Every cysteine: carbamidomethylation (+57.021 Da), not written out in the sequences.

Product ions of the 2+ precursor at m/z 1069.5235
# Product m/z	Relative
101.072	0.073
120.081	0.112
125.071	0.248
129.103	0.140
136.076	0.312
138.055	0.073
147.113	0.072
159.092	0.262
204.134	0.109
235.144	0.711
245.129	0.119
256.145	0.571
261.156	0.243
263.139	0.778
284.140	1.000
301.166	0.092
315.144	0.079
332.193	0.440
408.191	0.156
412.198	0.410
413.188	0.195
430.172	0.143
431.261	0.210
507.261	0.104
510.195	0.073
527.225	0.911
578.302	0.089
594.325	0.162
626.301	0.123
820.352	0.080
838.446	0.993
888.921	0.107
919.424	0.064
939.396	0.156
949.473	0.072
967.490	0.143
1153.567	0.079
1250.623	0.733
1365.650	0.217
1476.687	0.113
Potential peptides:
1. YVVPWQDPWEPFYVAGGK | very strong
Mods: none
Chemical formula: C106H140N22O26
Monoisotopic mass: 2137.0309 Da
Neutral mass: 2137.032 Da
Order not shown by the fragments: Y1-V2, P4-Q6, P11-F12
Fragment assignments: 101.072 Imm-Q, 120.081 Imm-F, 129.103 y1-18, 136.076 Imm-Y, 147.113 y1, 159.092 Imm-W, 204.134 y2, 235.144 a2, 245.129 b2-18, 256.145 int PW-28, 261.156 y3, 263.139 b2, 284.140 int PW, 315.144 int WQ, 332.193 y4, 408.191 int PFY, 412.198 int PWQ, 430.172 int WQD, 431.261 y5, 507.261 int PFYV, 527.225 int PWQD, 594.325 y6, 838.446 y8, 888.921 y15^2+, 949.473 y9-18, 967.490 y9, 1153.567 y10, 1250.623 y11, 1365.650 y12, 1476.687 y13-17

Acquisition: The sample was sourced from Homo sapiens. Sample conditions: material: cerebrospinal fluid; method: label-free nanoLC-MS/MS, Q Exactive DDA Top12. Fragmentation by HCD.